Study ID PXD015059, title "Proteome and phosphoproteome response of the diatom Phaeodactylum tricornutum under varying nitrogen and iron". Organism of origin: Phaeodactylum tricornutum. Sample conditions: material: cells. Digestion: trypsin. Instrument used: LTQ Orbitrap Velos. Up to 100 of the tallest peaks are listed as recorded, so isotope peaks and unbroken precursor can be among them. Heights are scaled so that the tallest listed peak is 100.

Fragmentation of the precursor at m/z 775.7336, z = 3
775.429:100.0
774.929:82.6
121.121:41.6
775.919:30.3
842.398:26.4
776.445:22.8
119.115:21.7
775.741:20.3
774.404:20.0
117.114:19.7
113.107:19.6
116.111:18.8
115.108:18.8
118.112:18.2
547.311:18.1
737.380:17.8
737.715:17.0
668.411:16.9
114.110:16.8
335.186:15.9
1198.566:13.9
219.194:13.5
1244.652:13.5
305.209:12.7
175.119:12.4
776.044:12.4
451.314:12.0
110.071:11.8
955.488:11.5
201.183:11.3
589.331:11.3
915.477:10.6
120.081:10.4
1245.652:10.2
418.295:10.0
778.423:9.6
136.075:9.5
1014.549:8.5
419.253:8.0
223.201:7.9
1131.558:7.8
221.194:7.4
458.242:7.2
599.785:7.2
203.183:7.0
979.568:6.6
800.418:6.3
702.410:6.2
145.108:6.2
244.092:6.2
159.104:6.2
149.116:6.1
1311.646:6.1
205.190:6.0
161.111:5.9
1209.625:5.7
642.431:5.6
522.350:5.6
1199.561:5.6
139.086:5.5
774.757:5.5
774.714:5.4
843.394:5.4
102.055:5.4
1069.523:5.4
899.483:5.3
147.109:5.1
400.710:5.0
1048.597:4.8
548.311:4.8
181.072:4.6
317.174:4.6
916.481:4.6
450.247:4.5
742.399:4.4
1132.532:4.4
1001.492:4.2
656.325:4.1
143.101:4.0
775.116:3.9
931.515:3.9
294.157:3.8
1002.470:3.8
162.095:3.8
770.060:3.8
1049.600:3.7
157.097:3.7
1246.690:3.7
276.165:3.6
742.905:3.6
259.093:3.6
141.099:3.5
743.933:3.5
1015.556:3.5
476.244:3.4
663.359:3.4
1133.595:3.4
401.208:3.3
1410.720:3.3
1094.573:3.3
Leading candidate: (+304.21)-TCFADINEIVHK(+304.21)DDP (secure, 99%)
Theoretical neutral mass: 2324.1932 Da
Precursor error: -6.1 ppm
Bonds covered: 8 of 14
Protein match: SET domain-containing protein (PTTT1_LOCUS2406, A0A8J9SDH3)
Location: 72-86
Taxon: Phaeodactylum tricornutum
Residues the ladder does not order: T1-F3, A4-D5, K12-P15
Peaks accounted for: y4 at 778.42; y5 +H at 915.48; y5²⁺ at 458.24; y6 +V at 1014.55; y10²⁺ at 742.40; b3 +(+304.21)-TCF at 656.33; b5 +AD at 842.40; b6 +I at 955.49; b7 +N at 1069.52; b8 +E at 1198.57; b9 +I at 1311.65; b10 +V at 1410.72; prec-NH3³⁺ at 770.06; int. K(+304.21)DD at 663.36; int. HK(+304.21)DD at 800.42; imm(E) at 102.06; imm(H) at 110.07; intact tag at 305.21; reporter ion at 113.11; reporter ion at 114.11; reporter ion at 115.11; reporter ion at 116.11; reporter ion at 117.11; reporter ion at 118.11; reporter ion at 119.12; reporter ion at 121.12; y10²⁺+i at 742.91; b5+i at 843.39; y5+i at 916.48; y6+i at 1015.56; b8+i at 1199.56